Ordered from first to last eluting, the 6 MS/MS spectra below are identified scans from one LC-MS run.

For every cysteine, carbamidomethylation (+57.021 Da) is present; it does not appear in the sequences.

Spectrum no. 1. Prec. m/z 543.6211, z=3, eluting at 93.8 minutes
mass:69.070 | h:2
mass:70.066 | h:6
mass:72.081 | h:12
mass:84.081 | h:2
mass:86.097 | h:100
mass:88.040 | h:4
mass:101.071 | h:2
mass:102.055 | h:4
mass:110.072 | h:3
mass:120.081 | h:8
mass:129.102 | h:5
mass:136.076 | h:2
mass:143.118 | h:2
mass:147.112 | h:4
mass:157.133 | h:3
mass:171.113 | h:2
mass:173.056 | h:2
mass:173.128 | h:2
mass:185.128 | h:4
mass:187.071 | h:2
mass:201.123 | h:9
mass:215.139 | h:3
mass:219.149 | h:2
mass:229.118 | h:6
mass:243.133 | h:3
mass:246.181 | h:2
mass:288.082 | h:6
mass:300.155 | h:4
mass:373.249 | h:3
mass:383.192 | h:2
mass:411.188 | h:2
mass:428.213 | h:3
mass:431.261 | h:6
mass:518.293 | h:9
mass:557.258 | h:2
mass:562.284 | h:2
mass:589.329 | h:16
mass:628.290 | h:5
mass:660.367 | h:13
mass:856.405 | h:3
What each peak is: y1 147.112, y2 246.181, y4 431.261, y5 518.293, y6 589.329, y7 660.367, b4 428.213, b5 557.258, b6 628.290, b8 856.405, y1-H2O 129.102, b4-NH3 411.188, a1 101.071, internal AI-CO 157.133, internal AI 185.128, internal DA 187.071, internal LD-CO 201.123, internal IE-CO 215.139, internal LD 229.118, internal IE 243.133, internal DAI 300.155, Imm-V 72.081, Imm-K-NH3 84.081, Imm-L/I 86.097, Imm-D 88.040, Imm-E 102.055
Likeliest peptide: QDAIEALDIAASGQVK
Match confidence: 99%

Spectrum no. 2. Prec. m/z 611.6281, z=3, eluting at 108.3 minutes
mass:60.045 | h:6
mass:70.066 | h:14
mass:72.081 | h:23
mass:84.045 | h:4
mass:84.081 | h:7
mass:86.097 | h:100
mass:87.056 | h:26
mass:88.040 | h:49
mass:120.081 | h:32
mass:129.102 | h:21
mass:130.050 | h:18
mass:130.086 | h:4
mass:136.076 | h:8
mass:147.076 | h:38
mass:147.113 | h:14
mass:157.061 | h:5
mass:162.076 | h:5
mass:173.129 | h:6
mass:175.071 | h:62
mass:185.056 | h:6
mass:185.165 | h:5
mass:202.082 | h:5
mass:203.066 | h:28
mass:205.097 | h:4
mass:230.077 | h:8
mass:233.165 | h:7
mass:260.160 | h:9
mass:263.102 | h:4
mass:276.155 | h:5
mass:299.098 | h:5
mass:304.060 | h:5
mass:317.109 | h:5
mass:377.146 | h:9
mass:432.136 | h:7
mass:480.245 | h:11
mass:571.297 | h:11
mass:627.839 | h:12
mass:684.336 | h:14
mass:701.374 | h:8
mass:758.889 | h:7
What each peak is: y1 147.113, y2 276.155, y4 480.245, y6 684.336, y10++ 571.297, y11++ 627.839, y12++ 701.374, y13++ 758.889, b2 203.066, b3 317.109, b4 432.136, y1-H2O 129.102, y1-NH3 130.086, b2-H2O 185.056, b3-H2O 299.098, a1 88.040, a2 175.071, internal SN 202.082, internal GF 205.097, internal ND 230.077, internal DF 263.102, internal NDF 377.146, Imm-S 60.045, Imm-E-H2O 84.045, Imm-K-NH3 84.081, Imm-L/I 86.097, Imm-N 87.056, Imm-F 120.081
Likeliest peptide: DSNDFLTDKLGFGFEK
Match confidence: 99%

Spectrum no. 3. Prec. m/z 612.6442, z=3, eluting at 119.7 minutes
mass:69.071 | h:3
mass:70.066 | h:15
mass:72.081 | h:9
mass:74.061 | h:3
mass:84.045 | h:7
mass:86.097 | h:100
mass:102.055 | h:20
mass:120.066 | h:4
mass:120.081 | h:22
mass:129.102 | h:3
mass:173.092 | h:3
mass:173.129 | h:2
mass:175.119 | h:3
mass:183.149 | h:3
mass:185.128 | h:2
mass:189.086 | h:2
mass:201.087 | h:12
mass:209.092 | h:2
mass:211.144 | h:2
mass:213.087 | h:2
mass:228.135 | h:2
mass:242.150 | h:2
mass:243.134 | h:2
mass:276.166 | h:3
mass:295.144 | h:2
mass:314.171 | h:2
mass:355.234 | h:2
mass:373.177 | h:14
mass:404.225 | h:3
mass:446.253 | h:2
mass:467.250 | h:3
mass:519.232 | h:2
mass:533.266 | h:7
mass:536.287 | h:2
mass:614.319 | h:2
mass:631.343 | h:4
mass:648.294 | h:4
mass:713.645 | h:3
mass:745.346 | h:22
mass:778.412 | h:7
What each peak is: y1 175.119, y2 276.166, y3 404.225, y4 533.266, y5 648.294, y6 745.346, y6++ 373.177, b2 242.150, b3 355.234, b5 631.343, b6 778.412, b4-NH3 467.250, b5-NH3 614.319, internal AE-CO 173.092, internal IA 185.128, internal AE 201.087, internal PD 213.087, internal LE 243.134, internal FF 295.144, internal IAE 314.171, Imm-P 70.066, Imm-T 74.061, Imm-E-H2O 84.045, Imm-L/I 86.097, Imm-E 102.055, Imm-F 120.081
Likeliest peptide: QLLEFFIAEPDEQTR
Match confidence: 99%

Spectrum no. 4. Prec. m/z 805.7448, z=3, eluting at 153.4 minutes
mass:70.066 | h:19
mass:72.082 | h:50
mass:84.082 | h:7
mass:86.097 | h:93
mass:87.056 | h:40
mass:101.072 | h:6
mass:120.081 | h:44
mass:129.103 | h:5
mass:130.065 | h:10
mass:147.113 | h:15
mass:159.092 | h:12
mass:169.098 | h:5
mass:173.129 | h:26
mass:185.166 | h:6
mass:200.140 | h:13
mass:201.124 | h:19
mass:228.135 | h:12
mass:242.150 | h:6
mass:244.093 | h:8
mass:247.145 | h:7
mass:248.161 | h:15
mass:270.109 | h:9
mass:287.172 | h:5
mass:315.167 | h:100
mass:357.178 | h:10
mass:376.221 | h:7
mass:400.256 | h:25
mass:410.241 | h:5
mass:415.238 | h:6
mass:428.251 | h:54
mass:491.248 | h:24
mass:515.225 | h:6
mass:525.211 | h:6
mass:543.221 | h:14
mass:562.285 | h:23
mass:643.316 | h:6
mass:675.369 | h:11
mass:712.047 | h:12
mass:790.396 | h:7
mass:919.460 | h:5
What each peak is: y1 147.113, y2 248.161, y3 376.221, y4 491.248, y5 562.285, y6 675.369, y7 790.396, b2 201.124, b3 315.167, b4 428.251, y1-H2O 129.103, b4-H2O 410.241, a2 173.129, a3 287.172, a4 400.256, internal PA 169.098, internal LN-CO 200.140, internal LN 228.135, internal IQ 242.150, internal QD 244.093, internal FV 247.145, internal PGD 270.109, internal IQD 357.178, internal PAFV 415.238, internal PGDSW 543.221, Imm-P 70.066, Imm-V 72.082, Imm-K-NH3 84.082, Imm-L/I 86.097, Imm-N 87.056, Imm-Q 101.072, Imm-F 120.081, Imm-W 159.092
Likeliest peptide: SLNLPGDSWPAFVIQDLADQTK
Match confidence: 90%

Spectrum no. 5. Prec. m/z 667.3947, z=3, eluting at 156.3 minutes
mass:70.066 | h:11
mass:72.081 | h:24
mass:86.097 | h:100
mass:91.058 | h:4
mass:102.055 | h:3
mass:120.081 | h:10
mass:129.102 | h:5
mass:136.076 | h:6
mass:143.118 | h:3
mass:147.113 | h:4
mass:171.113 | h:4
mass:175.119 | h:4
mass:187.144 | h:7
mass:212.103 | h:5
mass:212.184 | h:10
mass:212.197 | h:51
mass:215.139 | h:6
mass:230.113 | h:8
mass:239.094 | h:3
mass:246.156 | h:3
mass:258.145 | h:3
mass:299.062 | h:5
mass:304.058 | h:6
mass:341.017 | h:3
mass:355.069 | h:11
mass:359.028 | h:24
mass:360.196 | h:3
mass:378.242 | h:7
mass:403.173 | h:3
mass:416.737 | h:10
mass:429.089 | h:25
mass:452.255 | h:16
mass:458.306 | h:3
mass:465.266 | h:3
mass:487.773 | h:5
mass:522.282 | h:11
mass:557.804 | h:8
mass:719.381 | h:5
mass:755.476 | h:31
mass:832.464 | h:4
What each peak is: y1 175.119, y2 246.156, y4 458.306, y7 755.476, y7++ 378.242, b7 719.381, b7++ 360.196, b8 832.464, b8++ 416.737, b9++ 452.255, b10++ 487.773, b11-H2O++ 522.282, b12-H2O++ 557.804, internal AV-CO 143.118, internal AV 171.113, internal ASA-H2O 212.103, internal ASA 230.113, internal VAS 258.145, Imm-P 70.066, Imm-V 72.081, Imm-L/I 86.097, Imm-Y 136.076
Likeliest peptide: RYAVASALAASALPSLVLAR
Match confidence: 90%

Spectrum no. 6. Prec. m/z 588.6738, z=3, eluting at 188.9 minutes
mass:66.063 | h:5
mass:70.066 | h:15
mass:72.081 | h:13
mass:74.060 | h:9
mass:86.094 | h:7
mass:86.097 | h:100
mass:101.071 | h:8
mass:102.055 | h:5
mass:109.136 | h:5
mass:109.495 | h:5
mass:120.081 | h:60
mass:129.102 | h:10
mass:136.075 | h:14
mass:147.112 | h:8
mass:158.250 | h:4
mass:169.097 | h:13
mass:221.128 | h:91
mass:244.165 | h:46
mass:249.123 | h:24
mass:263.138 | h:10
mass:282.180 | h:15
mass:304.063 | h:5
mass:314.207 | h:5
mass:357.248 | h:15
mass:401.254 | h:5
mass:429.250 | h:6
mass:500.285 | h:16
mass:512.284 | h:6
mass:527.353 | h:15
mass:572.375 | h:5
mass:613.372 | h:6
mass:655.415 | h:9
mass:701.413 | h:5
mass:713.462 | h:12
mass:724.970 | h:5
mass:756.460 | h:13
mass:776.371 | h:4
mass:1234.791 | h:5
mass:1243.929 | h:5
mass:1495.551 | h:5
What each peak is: y1 147.112, y1++ 74.060, y2 244.165, y3 357.248, y5 527.353, y6 655.415, y7 756.460, b2 249.123, y1-H2O 129.102, y13-NH3++ 701.413, b5-H2O 512.284, a2 221.128, internal PA 169.097, internal PAL 282.180, internal FPAL 429.250, internal PALFA 500.285, internal PALFAL 613.372, Imm-P 70.066, Imm-L/I 86.097, Imm-Q 101.071, Imm-F 120.081
Likeliest peptide: TFPALFALFTQGLLPK
Match confidence: 90%

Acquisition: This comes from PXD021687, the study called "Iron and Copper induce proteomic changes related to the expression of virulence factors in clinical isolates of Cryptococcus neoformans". In terms of species, the sample is from Cryptococcus neoformans VNI. Sample details: strain: clinical isolate 2807 (VNI); material: cytoplasmic protein extract of yeast cells; medium: minimal medium. For digestion, trypsin was used. Note that the instrument was Q Exactive HF.